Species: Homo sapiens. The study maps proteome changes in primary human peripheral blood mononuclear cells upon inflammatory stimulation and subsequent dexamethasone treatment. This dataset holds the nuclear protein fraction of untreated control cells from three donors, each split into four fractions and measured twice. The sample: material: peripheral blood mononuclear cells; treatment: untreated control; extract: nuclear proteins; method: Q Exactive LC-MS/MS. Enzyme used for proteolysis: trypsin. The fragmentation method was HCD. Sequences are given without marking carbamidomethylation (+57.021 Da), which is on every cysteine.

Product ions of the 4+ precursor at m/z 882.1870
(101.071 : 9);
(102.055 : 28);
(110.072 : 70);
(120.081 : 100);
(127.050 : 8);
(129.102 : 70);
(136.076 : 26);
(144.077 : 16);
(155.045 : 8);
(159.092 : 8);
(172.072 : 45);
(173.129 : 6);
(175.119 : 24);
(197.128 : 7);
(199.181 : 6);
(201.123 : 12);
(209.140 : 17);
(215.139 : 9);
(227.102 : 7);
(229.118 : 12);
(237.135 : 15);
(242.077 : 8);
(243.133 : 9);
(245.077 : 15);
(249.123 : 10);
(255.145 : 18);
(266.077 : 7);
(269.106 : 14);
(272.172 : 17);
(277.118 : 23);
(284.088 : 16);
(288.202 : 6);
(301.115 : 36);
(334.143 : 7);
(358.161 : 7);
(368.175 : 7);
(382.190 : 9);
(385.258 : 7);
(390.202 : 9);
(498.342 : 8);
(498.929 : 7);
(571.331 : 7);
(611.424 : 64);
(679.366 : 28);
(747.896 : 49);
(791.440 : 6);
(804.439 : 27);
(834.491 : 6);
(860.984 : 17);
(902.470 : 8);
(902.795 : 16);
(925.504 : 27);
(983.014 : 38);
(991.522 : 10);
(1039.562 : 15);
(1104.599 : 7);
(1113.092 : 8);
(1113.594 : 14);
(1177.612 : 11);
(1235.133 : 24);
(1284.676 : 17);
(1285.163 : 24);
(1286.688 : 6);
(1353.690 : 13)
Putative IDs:
* NGEFELMHVDEFIDELLHSERVCDIILPR, 99%
PTMs: only the fixed ones
Formula: C155H241N41O49S2
Theoretical neutral mass: 3524.7068 Da
Precursor mass error: +3.4 ppm
Intensity explained: 78%
Stretches of unproven order: N1-G2, F4-M7, S19-E20, R21-D24
Assigned peaks:
immonium E: 102.055
immonium H: 110.072
immonium F: 120.081
a2: 144.077
b2-NH3: 155.045
b2: 172.072
y1: 175.119
internal-ID-CO: 201.123
internal-HV-CO: 209.140
internal-EL-CO: 215.139
internal-ID: 229.118
internal-HV: 237.135
internal-EL: 243.133
internal-DE: 245.077
internal-EF-CO: 249.123
y2-NH3: 255.145
internal-MH: 269.106
y2: 272.172
internal-EF: 277.118
b3-NH3: 284.088
b3: 301.115
internal-IDE: 358.161
internal-MHV: 368.175
internal-LMH: 382.190
y3: 385.258
internal-FEL: 390.202
y4: 498.342
y12+++: 498.929
y9++: 571.331
y5: 611.424
y11++: 679.366
y12++: 747.896
y13++: 804.439
y14++: 860.984
y22+++: 902.470
y15++: 925.504
y16++: 983.014
y17++: 1039.562
y18++: 1113.092
y18++ 13C: 1113.594
y19++: 1177.612
y20++: 1235.133
y21++: 1284.676